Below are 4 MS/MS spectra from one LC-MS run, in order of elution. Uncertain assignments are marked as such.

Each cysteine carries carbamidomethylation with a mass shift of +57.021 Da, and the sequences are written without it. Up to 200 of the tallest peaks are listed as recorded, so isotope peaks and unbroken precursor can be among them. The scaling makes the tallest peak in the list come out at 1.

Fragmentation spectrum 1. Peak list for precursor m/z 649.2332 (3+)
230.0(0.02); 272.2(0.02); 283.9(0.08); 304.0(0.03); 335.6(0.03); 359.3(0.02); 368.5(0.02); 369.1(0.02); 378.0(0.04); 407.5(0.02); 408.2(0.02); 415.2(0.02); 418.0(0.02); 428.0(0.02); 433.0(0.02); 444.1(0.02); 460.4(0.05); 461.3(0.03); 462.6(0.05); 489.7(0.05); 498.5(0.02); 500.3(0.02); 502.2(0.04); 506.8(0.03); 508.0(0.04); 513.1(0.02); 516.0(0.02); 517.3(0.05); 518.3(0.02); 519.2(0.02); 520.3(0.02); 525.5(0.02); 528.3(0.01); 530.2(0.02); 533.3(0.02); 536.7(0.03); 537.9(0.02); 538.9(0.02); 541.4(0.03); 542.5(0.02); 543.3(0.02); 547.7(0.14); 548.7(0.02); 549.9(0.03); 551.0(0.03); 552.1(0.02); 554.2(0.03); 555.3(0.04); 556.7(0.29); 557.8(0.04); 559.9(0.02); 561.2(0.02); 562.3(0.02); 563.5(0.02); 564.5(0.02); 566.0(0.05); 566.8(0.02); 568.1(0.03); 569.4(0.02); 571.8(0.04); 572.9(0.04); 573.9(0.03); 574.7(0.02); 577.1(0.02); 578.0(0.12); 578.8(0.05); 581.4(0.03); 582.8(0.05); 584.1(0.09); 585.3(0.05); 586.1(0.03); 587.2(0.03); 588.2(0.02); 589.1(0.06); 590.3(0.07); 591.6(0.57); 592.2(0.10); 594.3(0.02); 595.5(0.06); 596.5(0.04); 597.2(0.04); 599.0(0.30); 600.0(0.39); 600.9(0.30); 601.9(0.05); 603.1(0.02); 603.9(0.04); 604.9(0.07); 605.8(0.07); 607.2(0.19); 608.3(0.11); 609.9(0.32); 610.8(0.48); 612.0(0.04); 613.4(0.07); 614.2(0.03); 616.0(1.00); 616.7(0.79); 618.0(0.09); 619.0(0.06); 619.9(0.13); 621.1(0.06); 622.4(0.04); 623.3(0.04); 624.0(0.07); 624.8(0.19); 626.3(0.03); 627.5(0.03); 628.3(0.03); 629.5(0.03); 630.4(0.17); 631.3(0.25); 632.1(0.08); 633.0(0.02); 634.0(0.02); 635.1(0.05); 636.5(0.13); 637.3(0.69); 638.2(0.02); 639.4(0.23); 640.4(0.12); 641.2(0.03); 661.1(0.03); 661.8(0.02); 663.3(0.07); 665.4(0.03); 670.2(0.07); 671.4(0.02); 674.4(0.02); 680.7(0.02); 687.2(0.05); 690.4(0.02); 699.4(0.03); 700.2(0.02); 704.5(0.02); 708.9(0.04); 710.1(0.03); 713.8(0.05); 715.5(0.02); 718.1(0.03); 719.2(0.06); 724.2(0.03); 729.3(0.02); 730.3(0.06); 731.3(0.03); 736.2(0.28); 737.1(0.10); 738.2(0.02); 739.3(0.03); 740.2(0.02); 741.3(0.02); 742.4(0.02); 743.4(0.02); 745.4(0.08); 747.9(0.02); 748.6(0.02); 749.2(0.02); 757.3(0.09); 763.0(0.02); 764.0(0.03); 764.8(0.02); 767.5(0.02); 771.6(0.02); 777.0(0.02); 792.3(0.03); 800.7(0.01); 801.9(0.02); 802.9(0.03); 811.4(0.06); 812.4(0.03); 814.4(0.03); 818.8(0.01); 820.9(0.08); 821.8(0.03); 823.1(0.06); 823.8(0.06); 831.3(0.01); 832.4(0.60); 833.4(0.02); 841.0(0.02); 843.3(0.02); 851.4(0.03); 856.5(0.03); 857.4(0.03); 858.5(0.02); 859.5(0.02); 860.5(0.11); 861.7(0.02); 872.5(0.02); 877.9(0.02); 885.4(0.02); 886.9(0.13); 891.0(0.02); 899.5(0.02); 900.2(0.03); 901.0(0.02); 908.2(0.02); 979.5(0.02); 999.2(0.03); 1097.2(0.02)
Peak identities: b10-98^2 556.7 | b5 600.0 | y5 607.2 | prec-98^3 616.7 | y11-98^2 624.8 | y6 736.2 | y6 M+1 737.1 | y12^2 757.3
Sequences that fit:
#1 ESSES(ph)TNT(ph)TIEDEDTK, probability 0.15
#2 ESSES(ph)TNTT(ph)IEDEDTK, probability 0.15
#3 ESS(ph)ESTNTT(ph)IEDEDTK, probability 0.10
#4 ESSEST(ph)NT(ph)TIEDEDTK, probability 0.10
Positional isomers that this scan does not fully resolve.
Precursor neutral mass: 1944.678 Da

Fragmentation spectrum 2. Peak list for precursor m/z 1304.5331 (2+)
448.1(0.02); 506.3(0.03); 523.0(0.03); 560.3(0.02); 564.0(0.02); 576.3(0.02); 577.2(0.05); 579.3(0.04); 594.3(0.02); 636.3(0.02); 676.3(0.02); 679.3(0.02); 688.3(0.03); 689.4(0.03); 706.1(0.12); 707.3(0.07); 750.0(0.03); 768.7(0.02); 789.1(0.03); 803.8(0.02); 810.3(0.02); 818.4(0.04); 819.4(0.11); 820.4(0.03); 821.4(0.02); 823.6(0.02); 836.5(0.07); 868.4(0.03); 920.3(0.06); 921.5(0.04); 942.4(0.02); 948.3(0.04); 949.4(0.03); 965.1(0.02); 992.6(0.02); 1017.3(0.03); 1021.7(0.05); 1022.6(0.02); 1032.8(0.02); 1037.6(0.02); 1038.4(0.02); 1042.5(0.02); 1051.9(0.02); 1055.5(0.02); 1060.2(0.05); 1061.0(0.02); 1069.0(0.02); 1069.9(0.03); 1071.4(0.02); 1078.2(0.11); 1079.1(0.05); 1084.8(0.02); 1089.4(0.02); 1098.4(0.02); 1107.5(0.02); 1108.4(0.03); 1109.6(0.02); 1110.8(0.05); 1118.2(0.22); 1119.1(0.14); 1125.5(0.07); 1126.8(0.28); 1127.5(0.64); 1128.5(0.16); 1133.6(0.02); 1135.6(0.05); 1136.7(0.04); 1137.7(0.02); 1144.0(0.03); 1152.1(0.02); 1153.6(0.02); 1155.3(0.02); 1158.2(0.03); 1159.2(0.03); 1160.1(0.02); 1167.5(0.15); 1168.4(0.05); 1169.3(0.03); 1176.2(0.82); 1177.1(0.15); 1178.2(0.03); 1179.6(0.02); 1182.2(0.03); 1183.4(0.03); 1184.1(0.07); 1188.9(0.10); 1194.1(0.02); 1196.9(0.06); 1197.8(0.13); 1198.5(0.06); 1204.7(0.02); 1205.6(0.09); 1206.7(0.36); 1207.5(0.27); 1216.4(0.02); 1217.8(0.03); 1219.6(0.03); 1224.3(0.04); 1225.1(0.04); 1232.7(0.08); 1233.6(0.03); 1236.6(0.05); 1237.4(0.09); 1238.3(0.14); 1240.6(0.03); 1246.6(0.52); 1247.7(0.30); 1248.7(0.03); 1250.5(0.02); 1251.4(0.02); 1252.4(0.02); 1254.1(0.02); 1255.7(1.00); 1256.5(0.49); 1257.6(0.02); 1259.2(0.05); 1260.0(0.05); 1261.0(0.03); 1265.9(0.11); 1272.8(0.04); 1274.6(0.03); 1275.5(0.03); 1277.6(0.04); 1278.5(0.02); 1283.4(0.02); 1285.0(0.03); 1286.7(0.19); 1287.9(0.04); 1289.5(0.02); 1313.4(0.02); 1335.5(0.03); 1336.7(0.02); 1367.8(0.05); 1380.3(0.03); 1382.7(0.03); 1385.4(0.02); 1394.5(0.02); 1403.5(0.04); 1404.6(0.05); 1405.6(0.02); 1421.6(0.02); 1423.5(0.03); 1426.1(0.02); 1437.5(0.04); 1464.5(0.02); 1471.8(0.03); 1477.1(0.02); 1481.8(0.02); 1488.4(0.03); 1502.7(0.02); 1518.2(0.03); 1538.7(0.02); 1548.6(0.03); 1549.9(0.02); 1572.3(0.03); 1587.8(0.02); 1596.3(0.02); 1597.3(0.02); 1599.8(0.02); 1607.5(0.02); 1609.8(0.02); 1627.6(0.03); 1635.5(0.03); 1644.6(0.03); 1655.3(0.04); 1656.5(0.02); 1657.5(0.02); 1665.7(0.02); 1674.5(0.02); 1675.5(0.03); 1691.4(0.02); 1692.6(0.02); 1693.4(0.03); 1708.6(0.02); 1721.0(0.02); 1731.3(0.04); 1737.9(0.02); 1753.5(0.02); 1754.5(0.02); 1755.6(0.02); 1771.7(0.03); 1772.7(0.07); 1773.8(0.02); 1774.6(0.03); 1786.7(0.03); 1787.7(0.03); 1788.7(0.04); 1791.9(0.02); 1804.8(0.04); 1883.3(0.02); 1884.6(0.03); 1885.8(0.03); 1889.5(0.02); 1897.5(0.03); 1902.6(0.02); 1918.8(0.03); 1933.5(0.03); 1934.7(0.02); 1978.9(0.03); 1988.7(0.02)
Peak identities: b7-18 576.3 | y5 577.2 | y6 706.1 | b9-18 818.4 | y7 819.4 | y7 M+1 820.4 | b9 836.5 | y8 920.3 | y8 M+1 921.5 | b11-98 992.6 | b12-98 1107.5 | y20^2 1127.5 | y10 1135.6 | y10 M+1 1136.7 | y21^2 1176.2 | b12 1205.6 | y11 1236.6 | prec-98^2 1255.7 | b13-98 1274.6 | b13-98 M+1 1275.5 | y12 1403.5 | y15-17 1755.6 | b17-18 1771.7 | b18-98 1804.8
Sequences that fit:
#1 GSLPPAALES(ph)SDS(ph)TNTTIEDEDAK, probability 0.55
#2 GSLPPAALESS(ph)DS(ph)TNTTIEDEDAK, probability 0.25
#3 GSLPPAALES(ph)SDST(ph)NTTIEDEDAK, probability 0.05
Positional isomers that this scan does not fully resolve.
Protein: calcium/calmodulin-dependent protein kinase (Camk2b, Q5SVI1)
Precursor neutral mass: 2607.052 Da

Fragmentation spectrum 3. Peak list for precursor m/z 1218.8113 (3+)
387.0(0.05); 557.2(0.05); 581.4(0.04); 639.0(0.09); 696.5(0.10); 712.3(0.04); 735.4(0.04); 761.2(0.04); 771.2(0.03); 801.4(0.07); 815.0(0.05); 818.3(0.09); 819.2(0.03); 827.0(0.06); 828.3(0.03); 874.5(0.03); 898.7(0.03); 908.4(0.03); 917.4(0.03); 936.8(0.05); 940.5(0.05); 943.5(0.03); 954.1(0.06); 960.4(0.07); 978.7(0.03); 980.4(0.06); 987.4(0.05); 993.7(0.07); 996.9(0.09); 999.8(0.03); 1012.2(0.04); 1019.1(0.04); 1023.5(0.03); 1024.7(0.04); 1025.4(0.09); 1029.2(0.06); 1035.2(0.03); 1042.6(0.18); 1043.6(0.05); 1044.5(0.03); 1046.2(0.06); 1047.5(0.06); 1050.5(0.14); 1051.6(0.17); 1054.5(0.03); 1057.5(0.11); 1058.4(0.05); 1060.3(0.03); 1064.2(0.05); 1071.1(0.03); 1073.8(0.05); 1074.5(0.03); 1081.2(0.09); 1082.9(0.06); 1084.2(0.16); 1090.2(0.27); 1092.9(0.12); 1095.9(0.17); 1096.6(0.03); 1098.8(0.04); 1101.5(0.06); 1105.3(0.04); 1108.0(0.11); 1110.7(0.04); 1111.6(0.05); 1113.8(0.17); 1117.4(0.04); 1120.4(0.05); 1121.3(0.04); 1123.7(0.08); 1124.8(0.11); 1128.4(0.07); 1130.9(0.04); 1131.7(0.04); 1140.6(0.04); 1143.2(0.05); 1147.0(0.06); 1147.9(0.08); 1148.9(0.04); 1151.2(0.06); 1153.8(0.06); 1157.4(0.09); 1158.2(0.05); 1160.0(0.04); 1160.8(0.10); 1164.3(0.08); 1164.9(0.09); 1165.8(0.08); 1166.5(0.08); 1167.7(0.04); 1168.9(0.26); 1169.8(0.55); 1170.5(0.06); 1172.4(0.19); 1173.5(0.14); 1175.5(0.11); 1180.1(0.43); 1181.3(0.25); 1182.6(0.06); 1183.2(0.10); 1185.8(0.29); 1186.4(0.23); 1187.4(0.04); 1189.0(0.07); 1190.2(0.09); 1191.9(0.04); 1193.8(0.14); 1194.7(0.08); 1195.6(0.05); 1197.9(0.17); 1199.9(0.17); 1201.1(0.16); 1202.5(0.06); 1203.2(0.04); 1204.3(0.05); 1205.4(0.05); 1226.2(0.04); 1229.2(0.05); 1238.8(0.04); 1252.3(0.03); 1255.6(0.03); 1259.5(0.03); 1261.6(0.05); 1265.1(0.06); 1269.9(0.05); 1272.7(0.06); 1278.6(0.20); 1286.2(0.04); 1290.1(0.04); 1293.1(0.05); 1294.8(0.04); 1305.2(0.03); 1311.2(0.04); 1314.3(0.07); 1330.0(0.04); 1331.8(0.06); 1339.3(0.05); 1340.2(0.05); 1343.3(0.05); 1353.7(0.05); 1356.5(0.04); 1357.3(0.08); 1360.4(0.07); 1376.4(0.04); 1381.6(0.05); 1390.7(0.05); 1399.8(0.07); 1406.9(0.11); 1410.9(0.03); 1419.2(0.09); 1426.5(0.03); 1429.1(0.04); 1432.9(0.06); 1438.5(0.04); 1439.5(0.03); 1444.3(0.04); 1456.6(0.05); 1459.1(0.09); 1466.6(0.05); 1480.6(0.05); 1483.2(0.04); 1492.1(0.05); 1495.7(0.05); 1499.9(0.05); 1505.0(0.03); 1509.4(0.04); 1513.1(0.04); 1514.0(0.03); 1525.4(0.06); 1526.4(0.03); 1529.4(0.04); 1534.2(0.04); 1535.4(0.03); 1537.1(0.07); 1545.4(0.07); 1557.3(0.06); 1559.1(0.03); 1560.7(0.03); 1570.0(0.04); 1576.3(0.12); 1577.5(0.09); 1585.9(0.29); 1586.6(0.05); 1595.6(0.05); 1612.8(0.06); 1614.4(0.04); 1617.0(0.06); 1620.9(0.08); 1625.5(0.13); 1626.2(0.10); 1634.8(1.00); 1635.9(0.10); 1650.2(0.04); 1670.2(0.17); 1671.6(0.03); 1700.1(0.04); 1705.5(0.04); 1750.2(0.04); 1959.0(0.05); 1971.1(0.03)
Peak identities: y11^2 639.0 | y12^2 696.5 | b9 712.3 | y7 818.3 | y7 M+1 819.2 | y18-98^2 1050.5 | y32^3 1113.8 | y20-98^2 1172.4 | prec-98^3 1186.4 | b24^2 1190.2 | y21^2 1278.6 | b28^2 1419.2 | y31-98^2 or y30^2 1585.9 | y31^2 1634.8 | y32^2 1670.2
Sequences that fit:
#1 (ac)-AAMAPGGGGSGSGVNPFLS(ph)DS(ph)DEDDDEVAATEDRR, probability 0.65
#2 (ac)-AAMAPGGGGS(ph)GSGVNPFLS(ph)DSDEDDDEVAATEDRR, probability 0.05
#3 (ac)-AAMAPGGGGSGS(ph)GVNPFLS(ph)DSDEDDDEVAATEDRR, probability 0.05
Positional isomers that this scan does not fully resolve.
Precursor neutral mass: 3653.412 Da

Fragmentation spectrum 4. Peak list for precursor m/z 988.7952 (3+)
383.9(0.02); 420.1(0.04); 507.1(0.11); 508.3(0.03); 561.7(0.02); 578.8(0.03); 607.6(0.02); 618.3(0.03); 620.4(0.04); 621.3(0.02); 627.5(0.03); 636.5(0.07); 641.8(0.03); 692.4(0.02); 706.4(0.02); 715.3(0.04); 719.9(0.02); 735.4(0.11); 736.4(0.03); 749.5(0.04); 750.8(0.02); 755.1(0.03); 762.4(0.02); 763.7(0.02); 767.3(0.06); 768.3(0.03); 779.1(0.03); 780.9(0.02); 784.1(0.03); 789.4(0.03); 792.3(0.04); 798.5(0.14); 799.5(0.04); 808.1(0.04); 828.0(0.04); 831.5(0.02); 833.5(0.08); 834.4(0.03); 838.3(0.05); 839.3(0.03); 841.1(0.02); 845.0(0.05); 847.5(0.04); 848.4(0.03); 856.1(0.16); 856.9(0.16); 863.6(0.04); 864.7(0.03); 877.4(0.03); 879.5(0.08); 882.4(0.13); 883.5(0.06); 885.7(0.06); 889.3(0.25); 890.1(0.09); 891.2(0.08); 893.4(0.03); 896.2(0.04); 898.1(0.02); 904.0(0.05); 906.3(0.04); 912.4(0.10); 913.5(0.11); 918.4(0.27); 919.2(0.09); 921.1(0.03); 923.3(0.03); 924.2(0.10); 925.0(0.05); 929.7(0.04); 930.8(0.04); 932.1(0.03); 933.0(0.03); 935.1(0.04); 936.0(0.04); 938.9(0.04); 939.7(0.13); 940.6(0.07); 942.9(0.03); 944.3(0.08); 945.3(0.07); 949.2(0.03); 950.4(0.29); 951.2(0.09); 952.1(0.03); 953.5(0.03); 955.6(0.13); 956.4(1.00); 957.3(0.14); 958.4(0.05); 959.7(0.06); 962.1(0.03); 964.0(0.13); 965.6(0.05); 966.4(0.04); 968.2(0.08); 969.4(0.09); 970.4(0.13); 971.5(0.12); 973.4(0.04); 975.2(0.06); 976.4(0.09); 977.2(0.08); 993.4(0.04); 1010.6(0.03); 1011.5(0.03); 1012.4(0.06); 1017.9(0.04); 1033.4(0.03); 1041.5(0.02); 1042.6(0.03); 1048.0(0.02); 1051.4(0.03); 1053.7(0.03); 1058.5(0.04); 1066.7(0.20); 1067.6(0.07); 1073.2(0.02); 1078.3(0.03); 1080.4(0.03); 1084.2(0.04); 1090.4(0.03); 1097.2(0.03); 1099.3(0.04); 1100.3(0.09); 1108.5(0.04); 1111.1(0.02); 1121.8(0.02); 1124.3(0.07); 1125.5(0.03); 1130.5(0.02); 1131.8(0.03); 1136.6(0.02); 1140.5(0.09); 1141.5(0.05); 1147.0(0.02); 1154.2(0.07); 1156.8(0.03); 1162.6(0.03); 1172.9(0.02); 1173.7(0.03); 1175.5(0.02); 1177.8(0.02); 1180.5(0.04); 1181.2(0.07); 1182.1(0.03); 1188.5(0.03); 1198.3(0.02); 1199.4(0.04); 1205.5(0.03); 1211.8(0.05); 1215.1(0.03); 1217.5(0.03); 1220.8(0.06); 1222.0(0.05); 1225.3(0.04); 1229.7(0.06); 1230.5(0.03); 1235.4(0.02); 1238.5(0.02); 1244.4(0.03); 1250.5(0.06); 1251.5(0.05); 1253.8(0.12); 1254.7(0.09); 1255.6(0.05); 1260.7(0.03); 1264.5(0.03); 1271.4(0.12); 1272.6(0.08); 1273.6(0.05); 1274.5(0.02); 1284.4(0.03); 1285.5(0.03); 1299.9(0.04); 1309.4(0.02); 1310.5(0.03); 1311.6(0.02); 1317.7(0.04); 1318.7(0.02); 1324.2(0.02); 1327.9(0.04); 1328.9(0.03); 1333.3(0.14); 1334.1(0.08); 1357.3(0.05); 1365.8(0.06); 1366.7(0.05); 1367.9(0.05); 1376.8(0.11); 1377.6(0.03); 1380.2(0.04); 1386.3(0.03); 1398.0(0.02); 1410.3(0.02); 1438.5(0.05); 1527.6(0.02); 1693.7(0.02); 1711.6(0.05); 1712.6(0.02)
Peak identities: y4 420.1 | y5 507.1 | y5 M+1 508.3 | y6 620.4 | y6 M+1 621.3 | b7-98 or y13-98^2 735.4 | y7 767.3 | y7 M+1 768.3 | b15-98^2 798.5 | b7 833.5 | b7 M+1 834.4 | y8 882.4 | y8 M+1 883.5 | y23^3 889.3 | y24^3 918.4 | prec-98^3 956.4 | y17^2 969.4 | y9 1011.5 | y19^2 1066.7 | b10 1140.5 | b10 M+1 1141.5 | b11 1253.8 | b11 M+1 1254.7 | y11 1271.4 | y11 M+1 1272.6 | y23^2 1333.3 | y24^2 1376.8 | y12 1438.5 | b15 1693.7 | y15 1711.6 | y15 M+1 1712.6
Sequences that fit:
#1 VLSPLRS(ph)PPLLGSES(ph)PYEDFLSADSK, probability 0.55
#2 VLS(ph)PLRSPPLLGSES(ph)PYEDFLSADSK, probability 0.35
#3 VLSPLRS(ph)PPLLGS(ph)ESPYEDFLSADSK, probability 0.05
Positional isomers that this scan does not fully resolve.
Protein: Microtubule-associated protein 1B (Map1b, P14873)
Precursor neutral mass: 2963.364 Da

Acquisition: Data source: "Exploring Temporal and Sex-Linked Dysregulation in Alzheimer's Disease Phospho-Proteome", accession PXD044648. Sampled organism(s): Mus musculus. The sample: material: hippocampus; time: 9 months of age; extract: TiO2-enriched phosphopeptides. The digest was prepared with trypsin. The instrument in this experiment was LTQ Orbitrap Elite; ions were fragmented by CID. The fragment scans are low resolution (about ±0.5 m/z).